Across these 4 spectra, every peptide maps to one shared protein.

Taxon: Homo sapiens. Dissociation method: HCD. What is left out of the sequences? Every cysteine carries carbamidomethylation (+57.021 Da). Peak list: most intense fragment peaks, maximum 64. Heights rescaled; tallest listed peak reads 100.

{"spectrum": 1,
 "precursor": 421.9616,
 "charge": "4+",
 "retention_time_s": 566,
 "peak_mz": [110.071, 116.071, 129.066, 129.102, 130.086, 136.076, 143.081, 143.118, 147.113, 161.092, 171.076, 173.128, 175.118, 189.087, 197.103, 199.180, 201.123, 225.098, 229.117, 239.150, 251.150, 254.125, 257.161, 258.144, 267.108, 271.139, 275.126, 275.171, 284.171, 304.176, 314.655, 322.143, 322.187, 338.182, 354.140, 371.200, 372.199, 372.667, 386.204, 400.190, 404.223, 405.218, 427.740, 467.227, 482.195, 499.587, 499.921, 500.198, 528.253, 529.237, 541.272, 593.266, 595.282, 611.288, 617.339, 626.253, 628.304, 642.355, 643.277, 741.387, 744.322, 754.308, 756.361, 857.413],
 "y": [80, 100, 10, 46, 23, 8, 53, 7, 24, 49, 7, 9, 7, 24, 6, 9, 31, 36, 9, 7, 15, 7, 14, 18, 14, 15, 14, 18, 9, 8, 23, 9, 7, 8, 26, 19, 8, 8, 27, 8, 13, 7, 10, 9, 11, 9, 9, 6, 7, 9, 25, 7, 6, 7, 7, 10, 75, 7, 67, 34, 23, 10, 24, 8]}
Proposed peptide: STNREQDLLSHEQK
Reliability: 0.99
Fragment assignments: 110.071 -> imm(H), 129.102 -> y1-H2O, 130.086 -> y1-NH3, 147.113 -> y1, 161.092 -> a2, 171.076 -> b2-H2O, 173.128 -> int(LS-CO), 189.087 -> b2, 197.103 -> int(SH-CO), 201.123 -> int(LS), 225.098 -> int(SH), 229.117 -> int(DL), 257.161 -> y2-H2O, 258.144 -> y2-NH3, 267.108 -> int(HE), 271.139 -> y4²⁺, 275.171 -> y2, 314.655 -> y5²⁺, 338.182 -> int(LSH), 354.140 -> int(SHE), 371.200 -> y6²⁺, 372.199 -> int(TNR), 386.204 -> y3-H2O, 427.740 -> y7²⁺, 467.227 -> int(LSHE), 482.195 -> int(SHEQ), 499.587 -> y12³⁺, 499.921 -> y12³⁺ isotope, 528.253 -> int(NREQ), 529.237 -> int(REQD), 541.272 -> y4, 628.304 -> y5, 741.387 -> y6

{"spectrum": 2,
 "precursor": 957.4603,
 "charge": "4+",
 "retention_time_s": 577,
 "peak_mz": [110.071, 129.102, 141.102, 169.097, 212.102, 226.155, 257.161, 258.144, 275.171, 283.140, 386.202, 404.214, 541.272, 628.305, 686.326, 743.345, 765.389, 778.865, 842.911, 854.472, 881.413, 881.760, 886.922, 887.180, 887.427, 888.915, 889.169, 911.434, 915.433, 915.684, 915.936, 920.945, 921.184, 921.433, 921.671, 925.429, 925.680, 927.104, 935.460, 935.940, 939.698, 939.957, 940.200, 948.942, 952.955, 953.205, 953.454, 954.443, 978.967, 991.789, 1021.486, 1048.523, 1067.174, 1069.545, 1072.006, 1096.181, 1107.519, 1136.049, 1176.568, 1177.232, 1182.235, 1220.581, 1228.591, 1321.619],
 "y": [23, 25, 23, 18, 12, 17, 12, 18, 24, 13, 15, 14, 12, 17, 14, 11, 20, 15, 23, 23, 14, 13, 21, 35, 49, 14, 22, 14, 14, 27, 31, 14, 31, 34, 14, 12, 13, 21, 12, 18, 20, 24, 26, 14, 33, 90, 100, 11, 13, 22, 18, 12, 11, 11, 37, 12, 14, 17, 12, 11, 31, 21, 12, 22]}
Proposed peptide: APNPKQEPWHGENAKGESGQSTNREQDLLSHEQK
Reliability: 0.99
Fragment assignments: 110.071 -> imm(H), 129.102 -> y1-H2O, 141.102 -> a2, 169.097 -> b2, 212.102 -> int(PN), 226.155 -> int(PK), 257.161 -> y2-H2O, 258.144 -> y2-NH3, 275.171 -> y2, 283.140 -> b3, 386.202 -> y3-H2O, 404.214 -> y3, 541.272 -> y4, 628.305 -> y5, 686.326 -> b12²⁺, 743.345 -> b13²⁺, 765.389 -> b7, 778.865 -> b14²⁺, 842.911 -> b15²⁺, 854.472 -> y7, 881.413 -> y24³⁺, 886.922 -> y31⁴⁺, 887.180 -> y31⁴⁺ isotope, 887.427 -> y31⁴⁺ 2nd isotope, 915.433 -> y32⁴⁺, 915.684 -> y32⁴⁺ isotope, 915.936 -> y32⁴⁺ 2nd isotope, 927.104 -> y25³⁺, 935.460 -> y16²⁺, 935.940 -> b17²⁺, 939.698 -> y33⁴⁺, 939.957 -> y33⁴⁺ isotope, 940.200 -> y33⁴⁺ 2nd isotope, 952.955 -> precursor-H2O⁴⁺, 953.205 -> precursor-NH3⁴⁺, 953.454 -> b26³⁺, 978.967 -> y17²⁺, 991.789 -> b27³⁺, 1021.486 -> y27³⁺, 1048.523 -> b9, 1067.174 -> b29³⁺, 1072.006 -> b20²⁺, 1096.181 -> b30³⁺, 1136.049 -> y20²⁺, 1182.235 -> y31³⁺, 1228.591 -> y22²⁺, 1321.619 -> y24²⁺

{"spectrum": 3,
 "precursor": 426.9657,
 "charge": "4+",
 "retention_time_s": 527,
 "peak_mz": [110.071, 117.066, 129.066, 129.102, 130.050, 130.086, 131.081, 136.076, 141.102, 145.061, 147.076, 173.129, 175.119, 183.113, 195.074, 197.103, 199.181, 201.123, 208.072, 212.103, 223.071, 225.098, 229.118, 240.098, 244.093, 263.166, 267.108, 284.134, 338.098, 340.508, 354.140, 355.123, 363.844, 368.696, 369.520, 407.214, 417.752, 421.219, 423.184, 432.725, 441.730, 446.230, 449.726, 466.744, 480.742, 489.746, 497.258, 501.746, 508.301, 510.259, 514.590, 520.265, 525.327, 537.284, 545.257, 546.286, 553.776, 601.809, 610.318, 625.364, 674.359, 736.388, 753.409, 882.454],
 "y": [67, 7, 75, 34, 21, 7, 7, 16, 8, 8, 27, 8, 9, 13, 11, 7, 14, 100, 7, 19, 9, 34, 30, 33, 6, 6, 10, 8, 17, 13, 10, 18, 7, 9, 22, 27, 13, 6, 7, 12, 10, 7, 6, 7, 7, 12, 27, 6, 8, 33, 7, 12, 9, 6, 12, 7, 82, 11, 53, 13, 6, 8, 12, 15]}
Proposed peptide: EQDLLSHEQKGRHQ
Reliability: 0.99
Fragment assignments: 110.071 -> imm(H), 129.066 -> y1-H2O, 130.050 -> y1-NH3, 147.076 -> y1, 173.129 -> int(LS-CO), 183.113 -> int(LS-H2O), 197.103 -> int(SH-CO), 201.123 -> int(LS), 225.098 -> int(SH), 229.118 -> int(DL), 240.098 -> b2-H2O, 244.093 -> int(QD), 267.108 -> y2-NH3, 284.134 -> y2, 340.508 -> y8³⁺, 354.140 -> int(SHE), 355.123 -> b3-H2O, 368.696 -> y6-NH3²⁺, 369.520 -> y9³⁺, 407.214 -> y10³⁺, 432.725 -> y7-H2O²⁺, 441.730 -> y7²⁺, 497.258 -> y4, 501.746 -> y8-NH3²⁺, 510.259 -> y8²⁺, 520.265 -> b13³⁺, 545.257 -> y9-NH3²⁺, 553.776 -> y9²⁺, 601.809 -> y10-NH3²⁺, 610.318 -> y10²⁺, 736.388 -> y6-NH3, 753.409 -> y6, 882.454 -> y7

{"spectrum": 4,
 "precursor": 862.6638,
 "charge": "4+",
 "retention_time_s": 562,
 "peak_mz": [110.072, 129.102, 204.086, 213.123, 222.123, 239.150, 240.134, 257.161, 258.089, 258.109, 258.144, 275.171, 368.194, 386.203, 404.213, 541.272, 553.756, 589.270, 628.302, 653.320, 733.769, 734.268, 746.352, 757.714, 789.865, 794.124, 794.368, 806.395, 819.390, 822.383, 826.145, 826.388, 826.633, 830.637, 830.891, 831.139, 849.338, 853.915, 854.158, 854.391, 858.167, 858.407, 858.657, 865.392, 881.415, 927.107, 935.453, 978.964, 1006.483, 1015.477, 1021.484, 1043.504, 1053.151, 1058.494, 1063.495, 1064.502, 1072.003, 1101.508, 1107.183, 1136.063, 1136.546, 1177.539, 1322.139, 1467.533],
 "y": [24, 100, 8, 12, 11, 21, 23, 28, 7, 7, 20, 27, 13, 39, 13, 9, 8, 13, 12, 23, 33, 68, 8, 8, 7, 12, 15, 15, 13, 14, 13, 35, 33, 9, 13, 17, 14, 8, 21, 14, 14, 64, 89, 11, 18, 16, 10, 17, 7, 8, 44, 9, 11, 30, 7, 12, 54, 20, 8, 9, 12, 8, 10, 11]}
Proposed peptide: KQEPWHGENAKGESGQSTNREQDLLSHEQK
Reliability: 0.99
Fragment assignments: 110.072 -> imm(H), 129.102 -> y1-H2O, 239.150 -> b2-H2O, 240.134 -> b2-NH3, 257.161 -> b2, 258.109 -> int(QE), 258.144 -> y2-NH3, 275.171 -> y2, 368.194 -> b3-H2O, 386.203 -> b3, 404.213 -> y3, 541.272 -> y4, 553.756 -> b9²⁺, 589.270 -> b10²⁺, 628.302 -> y5, 653.320 -> b11²⁺, 746.352 -> b13²⁺, 757.714 -> y20³⁺, 789.865 -> b14²⁺, 806.395 -> b6, 819.390 -> y22³⁺, 830.637 -> y29⁴⁺, 830.891 -> y29⁴⁺ isotope, 831.139 -> y29⁴⁺ 2nd isotope, 858.167 -> precursor-H2O⁴⁺, 858.407 -> precursor-NH3⁴⁺, 858.657 -> precursor-NH3⁴⁺ isotope, 865.392 -> b23³⁺, 881.415 -> y24³⁺, 927.107 -> y25³⁺, 935.453 -> y16²⁺, 978.964 -> y17²⁺, 1015.477 -> b27³⁺, 1021.484 -> y27³⁺, 1043.504 -> y18²⁺, 1058.494 -> b28³⁺, 1063.495 -> y19-NH3²⁺, 1064.502 -> y28³⁺, 1072.003 -> y19²⁺, 1107.183 -> y29³⁺, 1136.063 -> y20²⁺, 1177.539 -> b10

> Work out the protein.
Semenogelin-1 (SEMG1, P04279).

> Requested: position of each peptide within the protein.
APNPKQEPWHGENAKGESGQSTNREQDLLSHEQK (390-423), KQEPWHGENAKGESGQSTNREQDLLSHEQK (394-423), STNREQDLLSHEQK (410-423), EQDLLSHEQKGRHQ (414-427).

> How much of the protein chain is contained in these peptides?
38 of 462 residues covered (8%).